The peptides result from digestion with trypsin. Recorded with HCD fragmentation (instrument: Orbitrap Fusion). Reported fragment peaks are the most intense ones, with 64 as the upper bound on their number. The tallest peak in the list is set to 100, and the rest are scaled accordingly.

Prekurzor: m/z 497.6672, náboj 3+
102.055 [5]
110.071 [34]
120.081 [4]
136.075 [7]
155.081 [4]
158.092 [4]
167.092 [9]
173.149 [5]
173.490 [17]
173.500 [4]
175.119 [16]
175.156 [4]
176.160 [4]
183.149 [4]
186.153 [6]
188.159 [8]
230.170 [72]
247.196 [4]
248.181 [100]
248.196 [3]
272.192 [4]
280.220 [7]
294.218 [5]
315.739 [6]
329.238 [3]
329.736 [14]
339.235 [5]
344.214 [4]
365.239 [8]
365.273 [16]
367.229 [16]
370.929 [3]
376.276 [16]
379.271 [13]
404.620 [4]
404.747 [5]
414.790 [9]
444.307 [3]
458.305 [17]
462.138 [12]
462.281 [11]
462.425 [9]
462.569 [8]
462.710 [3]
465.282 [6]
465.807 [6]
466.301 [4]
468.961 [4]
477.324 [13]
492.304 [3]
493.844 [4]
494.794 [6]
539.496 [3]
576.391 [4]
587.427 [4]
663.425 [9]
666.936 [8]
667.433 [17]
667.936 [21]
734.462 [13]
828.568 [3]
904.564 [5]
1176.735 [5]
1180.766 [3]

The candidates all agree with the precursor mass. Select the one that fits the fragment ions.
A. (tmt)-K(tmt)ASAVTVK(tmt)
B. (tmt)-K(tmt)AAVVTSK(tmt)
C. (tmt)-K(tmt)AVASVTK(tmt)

Answer: C, (tmt)-K(tmt)AVASVTK(tmt). Matched b and y ions stand at 7 for A, 8 for B and 13 for C.

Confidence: 99%
Fragment assignments: 230.170 intact tag, 294.218 b1²⁺, 329.736 b2²⁺, 376.276 y1, 379.271 b3²⁺, 414.790 b4²⁺, 458.305 b5²⁺, 477.324 y2, 576.391 y3, 587.427 b1, 663.425 y4, 734.462 y5, 828.568 b4, 904.564 y7